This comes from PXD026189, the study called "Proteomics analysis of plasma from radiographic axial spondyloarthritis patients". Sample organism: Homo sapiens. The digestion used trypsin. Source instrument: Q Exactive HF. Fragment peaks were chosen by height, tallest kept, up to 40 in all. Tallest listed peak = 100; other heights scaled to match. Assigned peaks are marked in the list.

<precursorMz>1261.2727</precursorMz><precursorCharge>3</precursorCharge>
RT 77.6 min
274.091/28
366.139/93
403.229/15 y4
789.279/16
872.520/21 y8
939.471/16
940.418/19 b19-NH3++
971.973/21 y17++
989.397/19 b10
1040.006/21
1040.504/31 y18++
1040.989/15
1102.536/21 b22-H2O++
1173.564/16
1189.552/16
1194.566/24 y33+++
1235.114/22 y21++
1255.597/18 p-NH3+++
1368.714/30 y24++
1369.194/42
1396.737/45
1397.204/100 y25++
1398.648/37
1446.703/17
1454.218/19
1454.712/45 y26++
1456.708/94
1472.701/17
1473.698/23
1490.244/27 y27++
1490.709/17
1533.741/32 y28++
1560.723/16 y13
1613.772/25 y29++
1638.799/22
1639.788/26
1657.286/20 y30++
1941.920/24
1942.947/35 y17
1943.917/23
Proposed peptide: SLGPNSC[Carbamidomethyl]SAN[Deamidated]GPGLYLIHGPN[Deamidated]LYC[Carbamidomethyl]YSDVEKLNAAK
Certainty: 90%
Theoretical neutral mass: 3780.7764 Da
Precursor mass error: +5.3 ppm
Explained intensity: 46%
Bond coverage: 14 of 34
Organism: Homo sapiens